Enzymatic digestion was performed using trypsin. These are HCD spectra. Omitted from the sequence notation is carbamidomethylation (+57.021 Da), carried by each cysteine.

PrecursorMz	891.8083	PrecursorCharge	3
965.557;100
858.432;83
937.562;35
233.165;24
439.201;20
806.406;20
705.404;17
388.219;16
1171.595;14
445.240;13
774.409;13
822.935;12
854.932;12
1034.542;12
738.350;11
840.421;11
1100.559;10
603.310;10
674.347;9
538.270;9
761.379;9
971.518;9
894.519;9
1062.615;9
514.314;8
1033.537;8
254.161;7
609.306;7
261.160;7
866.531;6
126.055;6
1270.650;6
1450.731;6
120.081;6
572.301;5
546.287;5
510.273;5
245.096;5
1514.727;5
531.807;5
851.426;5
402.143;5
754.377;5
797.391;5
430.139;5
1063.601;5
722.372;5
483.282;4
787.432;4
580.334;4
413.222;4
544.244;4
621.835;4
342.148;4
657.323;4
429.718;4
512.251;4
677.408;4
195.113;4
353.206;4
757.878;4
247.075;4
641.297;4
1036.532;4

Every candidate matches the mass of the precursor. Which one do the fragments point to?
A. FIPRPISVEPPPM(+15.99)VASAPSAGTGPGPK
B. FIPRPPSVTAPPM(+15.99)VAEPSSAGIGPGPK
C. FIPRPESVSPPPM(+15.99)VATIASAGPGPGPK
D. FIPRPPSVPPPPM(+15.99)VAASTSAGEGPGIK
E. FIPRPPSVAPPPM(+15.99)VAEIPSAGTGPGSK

Candidate E. How many b and y ions does each candidate match? 2 for A, 3 for B, 2 for C, 3 for D and 23 for E.

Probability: 99%
Annotation: 120.08 -> imm(F), 195.11 -> internal PP, 233.17 -> a2, 245.10 -> internal PM(+15.99), 254.16 -> internal PR, 261.16 -> b2, 342.15 -> internal PPM(+15.99), 388.22 -> y4, 429.72 -> y10^2+, 439.20 -> internal PPPM(+15.99), 445.24 -> y5, 483.28 -> b9^2+, 512.25 -> internal PPM(+15.99)VA, 514.31 -> b4, 531.81 -> b10^2+, 538.27 -> internal PPPM(+15.99)V, 544.24 -> internal PM(+15.99)VAE, 546.29 -> y6, 580.33 -> b11^2+, 603.31 -> y7, 609.31 -> internal PPPM(+15.99)VA, 641.30 -> internal PPM(+15.99)VAE, 657.32 -> y8-NH3, 674.35 -> y8, 757.88 -> y16^2+, 761.38 -> y9, 774.41 -> y17-CH4SO^2+, 787.43 -> b15^2+, 806.41 -> y17^2+, 822.94 -> y18-CH4SO^2+, 840.42 -> y10-H2O, 854.93 -> y18^2+, 858.43 -> y10, 894.52 -> b8, 937.56 -> a9, 965.56 -> b9, 971.52 -> y11, 1062.62 -> b10, 1100.56 -> y12, 1171.60 -> y13